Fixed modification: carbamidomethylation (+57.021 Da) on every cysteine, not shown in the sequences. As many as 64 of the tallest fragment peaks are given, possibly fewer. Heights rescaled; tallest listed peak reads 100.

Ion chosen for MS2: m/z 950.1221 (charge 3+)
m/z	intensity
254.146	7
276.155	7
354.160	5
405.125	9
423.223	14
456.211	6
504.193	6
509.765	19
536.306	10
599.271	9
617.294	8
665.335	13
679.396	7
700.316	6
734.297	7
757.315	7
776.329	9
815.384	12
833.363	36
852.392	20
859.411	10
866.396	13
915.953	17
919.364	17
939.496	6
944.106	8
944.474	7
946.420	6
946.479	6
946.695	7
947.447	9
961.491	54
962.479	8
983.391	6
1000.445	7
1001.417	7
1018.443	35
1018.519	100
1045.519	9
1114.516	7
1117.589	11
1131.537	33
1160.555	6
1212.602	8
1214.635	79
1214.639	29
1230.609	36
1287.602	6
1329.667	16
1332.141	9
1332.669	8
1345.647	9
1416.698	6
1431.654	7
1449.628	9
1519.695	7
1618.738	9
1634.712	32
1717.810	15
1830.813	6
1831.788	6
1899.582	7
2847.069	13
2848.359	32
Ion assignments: 276.155 = y2 +EK, 423.223 = y3 +F, 536.306 = y4 +L, 961.491 = y8, 1018.519 = y9 +G, 509.765 = y9^2, 1117.589 = y10 +V, 1214.639 = y11 +P, 1329.667 = y12 +D, 665.335 = y12^2, 1416.698 = y13 +S, 1618.738 = y15 +DS, 1717.810 = y16 +V, 859.411 = y16^2, 915.953 = y17^2 +I, 1332.141 = y25^2, 919.364 = b9, 1018.443 = b10 +V, 1131.537 = b11 +I, 1230.609 = b12 +V, 1345.647 = b13 +D, 1519.695 = b15 +SS, 1634.712 = b16 +D, 1830.813 = b18 +PV, 944.474 = y8-NH3, 1000.445 = b10-H2O, 1001.417 = b10-NH3, 1114.516 = b11-NH3, 1212.602 = b12-H2O, 944.106 = p-H2O^3, 2848.359 = p, 405.125 = int. DSSD
Interpretation: NAPEGTYDAVIVDSSDPVGPAQELFEK
Posterior probability: 0.99
Matched intensity: 63%; Bond coverage: 15 of 26; Neutral mass: 2847.344 Da

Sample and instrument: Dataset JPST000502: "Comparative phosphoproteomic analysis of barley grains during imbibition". Sample conditions: organism: Hordeum vulgare; strain: Golden Promise; material: embryo; extract: phosphopeptide enrichment (HAMMOC, titania). Proteins were digested with trypsin. Instrument: TripleTOF 5600.